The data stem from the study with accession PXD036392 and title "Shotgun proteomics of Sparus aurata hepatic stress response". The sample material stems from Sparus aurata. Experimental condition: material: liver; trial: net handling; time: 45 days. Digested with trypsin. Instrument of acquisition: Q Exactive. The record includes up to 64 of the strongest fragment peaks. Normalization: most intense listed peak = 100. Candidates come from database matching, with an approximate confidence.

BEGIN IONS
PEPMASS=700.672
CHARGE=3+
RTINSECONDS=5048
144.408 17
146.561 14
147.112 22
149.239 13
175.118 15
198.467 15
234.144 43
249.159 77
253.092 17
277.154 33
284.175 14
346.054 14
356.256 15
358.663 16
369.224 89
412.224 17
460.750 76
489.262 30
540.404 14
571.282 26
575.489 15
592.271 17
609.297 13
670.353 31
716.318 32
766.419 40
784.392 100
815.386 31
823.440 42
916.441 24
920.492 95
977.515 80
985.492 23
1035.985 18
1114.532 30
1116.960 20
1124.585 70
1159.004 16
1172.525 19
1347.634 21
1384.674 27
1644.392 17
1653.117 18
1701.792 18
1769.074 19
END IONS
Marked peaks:
  784.392 b7
  234.144 y2
  716.318 y6
  815.386 y7
  670.353 b6
  1114.532 y10
  1384.674 b13
  571.282 b5
  985.492 y9
  147.112 y1
  1172.525 b11
  358.663 y6++
Match: DRVEAVNMAEGIVHDTESK - 99%
Molecular formula: C86H142N26O33S
Explained intensity: 28%
Backbone bonds with an ion: 10 of 18
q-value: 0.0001
Observed mass: 2098.994 Da
Residues the ladder does not order: D1-A5, M8-A9, H14-E17
Likely interfering peptide: YLFGPGPSNVPPR (2+, m/z 700.87): y1 175.118, b2 277.154, y3 369.224, y7 766.419, y8 823.440, y9 920.492, y10 977.515, y11 1124.585